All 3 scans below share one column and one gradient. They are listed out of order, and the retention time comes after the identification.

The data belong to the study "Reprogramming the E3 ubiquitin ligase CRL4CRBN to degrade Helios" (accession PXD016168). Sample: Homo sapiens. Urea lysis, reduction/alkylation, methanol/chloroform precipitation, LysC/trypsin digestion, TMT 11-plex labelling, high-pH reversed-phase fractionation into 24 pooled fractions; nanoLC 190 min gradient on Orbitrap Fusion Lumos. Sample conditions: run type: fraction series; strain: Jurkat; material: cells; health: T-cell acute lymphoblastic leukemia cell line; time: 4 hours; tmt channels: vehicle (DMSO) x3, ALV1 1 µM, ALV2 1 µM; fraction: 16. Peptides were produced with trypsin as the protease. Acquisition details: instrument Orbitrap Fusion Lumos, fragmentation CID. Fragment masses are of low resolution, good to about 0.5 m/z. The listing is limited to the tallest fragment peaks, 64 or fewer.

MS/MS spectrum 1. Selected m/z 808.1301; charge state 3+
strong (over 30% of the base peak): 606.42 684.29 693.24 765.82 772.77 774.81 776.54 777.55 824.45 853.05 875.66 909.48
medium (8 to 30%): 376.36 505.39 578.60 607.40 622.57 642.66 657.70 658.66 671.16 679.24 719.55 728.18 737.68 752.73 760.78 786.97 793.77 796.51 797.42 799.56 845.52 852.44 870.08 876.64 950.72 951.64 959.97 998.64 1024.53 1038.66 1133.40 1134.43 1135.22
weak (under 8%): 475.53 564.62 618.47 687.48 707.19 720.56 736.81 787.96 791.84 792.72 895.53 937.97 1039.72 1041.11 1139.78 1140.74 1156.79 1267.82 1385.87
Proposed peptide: [TMT6plex]-SFRPVPLEQTYVGITEK[TMT6plex]
Conf.: secure
Fragment ions:
774.81: b(11)(2+)
776.54: y(5)
824.45: b(12)(2+)
693.24: b(10)(2+)
606.42: y(3)
777.55: y(5) 13C
909.48: b(14)(2+)
875.66: y(6)
578.60: b(8)(2+)
852.44: b(13)(2+)
642.66: b(9)(2+)
1024.53: b(16)(2+)
376.36: y(1)
505.39: y(2)
950.72: b(15)-H2O(2+)
607.40: y(3) 13C
959.97: b(15)(2+)
876.64: y(6) 13C
719.55: y(4)
1038.66: y(7)
799.56: b(5)-NH3
1039.72: y(7) 13C
720.56: y(4) 13C
895.53: b(6)-H2O
1139.78: y(8)
1267.82: y(9)
RT (min): 141.1

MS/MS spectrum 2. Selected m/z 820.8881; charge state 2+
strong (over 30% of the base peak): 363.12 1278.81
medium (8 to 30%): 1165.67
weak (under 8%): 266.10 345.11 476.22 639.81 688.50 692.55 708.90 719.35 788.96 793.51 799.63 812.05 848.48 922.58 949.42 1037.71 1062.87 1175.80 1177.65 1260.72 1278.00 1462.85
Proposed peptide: [TMT6plex]-YADLTEDQLPSC[Carbamidomethyl]
Conf.: secure
Fragment ions:
1278.81: b(9)
363.12: y(3)
1165.67: b(8)
922.58: b(6)
476.22: y(4)
719.35: y(6)
266.10: y(2)
1062.87: y(9)
793.51: b(5)
1462.85: b(11)
1260.72: b(9)-H2O
RT (min): 104.3

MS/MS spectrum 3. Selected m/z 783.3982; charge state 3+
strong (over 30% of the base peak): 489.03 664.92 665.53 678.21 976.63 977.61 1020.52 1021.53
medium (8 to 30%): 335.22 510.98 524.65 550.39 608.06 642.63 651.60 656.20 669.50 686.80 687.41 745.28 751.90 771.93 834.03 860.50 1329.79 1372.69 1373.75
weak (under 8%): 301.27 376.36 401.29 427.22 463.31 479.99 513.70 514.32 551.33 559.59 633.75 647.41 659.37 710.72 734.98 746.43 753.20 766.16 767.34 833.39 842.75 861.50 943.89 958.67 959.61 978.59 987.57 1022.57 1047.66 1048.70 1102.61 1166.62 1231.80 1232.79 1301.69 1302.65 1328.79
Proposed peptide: [TMT6plex]-APSSSSNC[Carbamidomethyl]PPSAPTLDSSK[TMT6plex]
Conf.: secure
Fragment ions:
678.21: b(12)-H2O(2+)
976.63: y(7)
1020.52: b(8)
664.92: y(11)(2+)
977.61: y(7) 13C
1021.53: b(8) 13C
489.03: y(7)(2+)
510.98: b(8)(2+)
745.28: y(12)(2+)
686.80: b(12)(2+)
1372.69: b(12)
550.39: y(3)
608.06: b(10)(2+) or y(10)-NH3(2+)
642.63: b(11)-H2O(2+)
860.50: b(7)
651.60: b(11)(2+)
524.65: y(8)(2+)
1328.79: y(11)
1047.66: y(8)
1048.70: y(8) 13C
376.36: y(1)
463.31: y(2)
958.67: y(7)-H2O
1231.80: y(10)
551.33: y(3) 13C
301.27: b(1)
647.41: y(4)-H2O
1301.69: b(11)
659.37: b(5)
RT (min): 51.1